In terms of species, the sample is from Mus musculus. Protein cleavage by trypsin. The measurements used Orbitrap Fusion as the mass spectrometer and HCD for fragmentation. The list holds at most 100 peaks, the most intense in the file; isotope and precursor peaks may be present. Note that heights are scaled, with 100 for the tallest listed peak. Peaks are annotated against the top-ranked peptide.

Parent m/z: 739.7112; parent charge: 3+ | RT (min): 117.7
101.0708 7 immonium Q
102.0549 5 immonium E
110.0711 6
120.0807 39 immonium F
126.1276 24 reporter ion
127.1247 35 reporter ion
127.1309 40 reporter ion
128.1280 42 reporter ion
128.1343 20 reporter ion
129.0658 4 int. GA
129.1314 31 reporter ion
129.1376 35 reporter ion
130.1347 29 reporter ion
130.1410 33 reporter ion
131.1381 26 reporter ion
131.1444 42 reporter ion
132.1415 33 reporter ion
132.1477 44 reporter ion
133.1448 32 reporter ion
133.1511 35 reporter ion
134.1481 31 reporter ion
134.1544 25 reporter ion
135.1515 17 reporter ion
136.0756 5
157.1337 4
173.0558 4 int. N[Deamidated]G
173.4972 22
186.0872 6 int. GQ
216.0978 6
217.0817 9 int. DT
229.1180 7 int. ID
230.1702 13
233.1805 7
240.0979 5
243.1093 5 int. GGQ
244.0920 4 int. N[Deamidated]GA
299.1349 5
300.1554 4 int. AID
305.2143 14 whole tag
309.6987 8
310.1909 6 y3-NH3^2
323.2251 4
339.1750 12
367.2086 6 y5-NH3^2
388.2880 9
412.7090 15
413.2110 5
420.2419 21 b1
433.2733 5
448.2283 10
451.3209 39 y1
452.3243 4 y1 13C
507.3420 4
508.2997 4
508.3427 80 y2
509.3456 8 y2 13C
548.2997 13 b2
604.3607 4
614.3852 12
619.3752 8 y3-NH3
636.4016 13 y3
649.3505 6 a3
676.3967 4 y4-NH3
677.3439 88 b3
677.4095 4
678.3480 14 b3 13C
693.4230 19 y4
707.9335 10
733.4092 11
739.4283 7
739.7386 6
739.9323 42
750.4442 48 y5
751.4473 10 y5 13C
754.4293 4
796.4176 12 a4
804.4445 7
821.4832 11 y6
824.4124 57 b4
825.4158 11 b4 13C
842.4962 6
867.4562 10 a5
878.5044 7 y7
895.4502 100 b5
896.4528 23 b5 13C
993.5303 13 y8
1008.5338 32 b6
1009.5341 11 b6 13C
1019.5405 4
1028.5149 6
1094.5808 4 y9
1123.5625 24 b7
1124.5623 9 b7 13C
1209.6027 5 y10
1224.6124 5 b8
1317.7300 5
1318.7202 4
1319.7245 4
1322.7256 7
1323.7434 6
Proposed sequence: [TMTpro]-DQEFAIDTN[Deamidated]GAGGQGK[TMTpro]
Conf.: 99%
Precursor mass error: -4.0 ppm | Matched intensity: 82% | Source protein: Filamin-B (Flnb, Q80X90) | Neutral mass: 2216.112 Da | Order not shown by the fragments: none